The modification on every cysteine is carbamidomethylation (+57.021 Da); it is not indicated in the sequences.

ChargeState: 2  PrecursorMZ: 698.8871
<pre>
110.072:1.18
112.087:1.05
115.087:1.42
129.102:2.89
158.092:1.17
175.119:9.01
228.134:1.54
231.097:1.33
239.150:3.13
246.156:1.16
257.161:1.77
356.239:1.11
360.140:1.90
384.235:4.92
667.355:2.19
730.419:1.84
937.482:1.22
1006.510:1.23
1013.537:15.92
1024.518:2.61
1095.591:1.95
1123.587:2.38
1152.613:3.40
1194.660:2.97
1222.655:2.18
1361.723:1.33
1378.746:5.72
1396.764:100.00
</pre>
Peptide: GAVRPGEVNGSVVR
ID confidence: 99%
Bond coverage: 7 of 13
Measured neutral mass: 1395.760 Da
Residues whose order the peaks leave open: G1-V3, P5-E7, V8-G10
Interpreted peaks:
y1 +R 175.119
y7 730.419
y10 +PGE 1013.537
b3 +GAV 228.134
b4 +R 384.235
b7 +PGE 667.355
b10 +VNG 937.482
b11 +S 1024.518
b12 +V 1123.587
b13 +V 1222.655
y1-NH3 158.092
y2-NH3 257.161
y11-NH3 1152.613
b11-H2O 1006.510
a4 356.239
a12 1095.591
a13 1194.660
parent 1396.764
immonium R-NH3 112.087

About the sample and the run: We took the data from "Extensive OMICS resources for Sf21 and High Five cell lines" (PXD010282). Organisms in this study: Spodoptera frugiperda and Trichoplusia ni. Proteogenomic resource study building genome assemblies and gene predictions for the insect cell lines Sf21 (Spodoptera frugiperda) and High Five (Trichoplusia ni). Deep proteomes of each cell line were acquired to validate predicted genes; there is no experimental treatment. The sample: strain: Sf21; material: cells; extract: tryptic peptides, high pH reversed-phase prefractionated; method: MaxQuant Andromeda peak list, HCD FTMS. Digested with trypsin. Charge deconvolution was applied to those fragments whose charge was readable.